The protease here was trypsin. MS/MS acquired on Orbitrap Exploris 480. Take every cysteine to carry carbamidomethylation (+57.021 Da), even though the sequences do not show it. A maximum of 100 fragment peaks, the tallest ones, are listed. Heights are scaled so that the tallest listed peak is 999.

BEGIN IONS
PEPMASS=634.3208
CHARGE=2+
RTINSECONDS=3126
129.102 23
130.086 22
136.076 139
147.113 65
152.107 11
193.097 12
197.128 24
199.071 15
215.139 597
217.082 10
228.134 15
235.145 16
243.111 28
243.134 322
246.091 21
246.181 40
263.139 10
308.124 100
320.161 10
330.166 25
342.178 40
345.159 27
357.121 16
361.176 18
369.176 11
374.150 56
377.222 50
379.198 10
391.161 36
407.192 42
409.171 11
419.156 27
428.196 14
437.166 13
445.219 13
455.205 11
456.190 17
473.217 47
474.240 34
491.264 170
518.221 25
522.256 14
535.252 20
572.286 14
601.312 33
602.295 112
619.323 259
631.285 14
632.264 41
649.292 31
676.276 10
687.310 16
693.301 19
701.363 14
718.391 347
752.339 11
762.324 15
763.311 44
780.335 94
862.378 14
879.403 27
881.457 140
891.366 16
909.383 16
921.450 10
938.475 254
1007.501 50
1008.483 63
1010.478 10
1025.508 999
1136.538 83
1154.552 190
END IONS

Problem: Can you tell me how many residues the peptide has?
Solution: 11 residues.

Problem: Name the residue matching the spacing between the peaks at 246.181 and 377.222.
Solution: The match is methionine (M): gap 131.041, residue mass 131.040.

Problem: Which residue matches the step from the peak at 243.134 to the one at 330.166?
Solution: The residue mass of serine (S) is 87.032, which matches the gap of 87.032.

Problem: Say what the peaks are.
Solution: 129.10 -> y(1)-H2O, 130.09 -> y(1)-NH3, 136.08 -> imm(Y), 147.11 -> y(1), 199.07 -> ES-H2O internal, 215.14 -> a(2), 217.08 -> ES internal, 228.13 -> VQ internal, 235.15 -> YV-CO internal, 243.13 -> b(2), 246.09 -> NM internal, 246.18 -> y(2), 263.14 -> YV internal, 308.12 -> SGY internal, 320.16 -> GYV internal, 330.17 -> b(3), 342.18 -> VQN internal, 345.16 -> NMV internal, 369.18 -> b(4)-H2O, 374.15 -> QNM internal, 377.22 -> y(3), 407.19 -> SGYV internal, 437.17 -> ESGY internal, 473.22 -> VQNM internal, 474.24 -> y(4)-NH3, 491.26 -> y(4), 602.30 -> y(5)-NH3, 619.32 -> y(5), 701.36 -> y(6)-NH3, 718.39 -> y(6), 881.46 -> y(7), 921.45 -> y(8)-NH3, 938.48 -> y(8), 1007.50 -> y(9)-H2O, 1008.48 -> y(9)-NH3, 1025.51 -> y(9), 1136.54 -> y(10)-H2O, 1154.55 -> y(10)

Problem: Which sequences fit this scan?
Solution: LESGYVQNMVK
Probability: 99%